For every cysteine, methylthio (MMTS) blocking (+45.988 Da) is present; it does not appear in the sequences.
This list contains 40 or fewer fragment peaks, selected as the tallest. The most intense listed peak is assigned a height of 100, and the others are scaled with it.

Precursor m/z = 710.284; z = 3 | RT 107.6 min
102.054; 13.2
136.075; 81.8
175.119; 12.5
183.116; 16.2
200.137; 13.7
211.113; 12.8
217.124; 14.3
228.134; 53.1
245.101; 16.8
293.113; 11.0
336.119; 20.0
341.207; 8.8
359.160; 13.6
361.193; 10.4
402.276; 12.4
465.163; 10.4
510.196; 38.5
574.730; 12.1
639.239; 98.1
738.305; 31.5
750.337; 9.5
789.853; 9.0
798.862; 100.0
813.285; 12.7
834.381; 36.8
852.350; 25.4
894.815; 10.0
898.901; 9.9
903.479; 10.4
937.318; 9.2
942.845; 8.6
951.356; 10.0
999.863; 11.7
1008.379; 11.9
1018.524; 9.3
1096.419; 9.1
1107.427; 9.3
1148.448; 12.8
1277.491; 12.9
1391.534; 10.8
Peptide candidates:
  LNIYHNCEDENVECWR 0.99
Modified residues: only the fixed ones; Molecular formula: C88H129N25O29S4; Calculated monoisotopic mass: 2127.8271 Da; Intensity explained: 58%; Bonds covered: 11 of 15; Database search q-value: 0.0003; Protein match: Transthyretin-like family protein (HPBE_LOCUS18023, A0A183G854); Protein positions: 85-100; Protein's organism: Heligmosomoides polygyrus
Marked peaks: 639.24 = y4+ | 136.08 = imm. Y | 228.13 = b2+ | 510.20 = y3+ | 738.31 = y5+ | 852.35 = y6+ | 200.14 = a2+ | 102.05 = imm. E | 1277.49 = b10+ | 1148.45 = b9+ | 813.29 = y12++ | 175.12 = y1+ | 574.73 = b9++ | 1008.38 = y15++ | 999.86 = y15-NH3++ | 1391.53 = b11+ | 951.36 = y14++ | 894.82 = y13++ | 1096.42 = y8+ | 942.85 = y14-NH3++

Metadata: Sample species: Heligmosomoides polygyrus bakeri. Sample conditions: material: excretory-secretory products; time: L4 stage (6 days post infection). Cleaved with trypsin. The instrument used was LTQ Orbitrap Elite.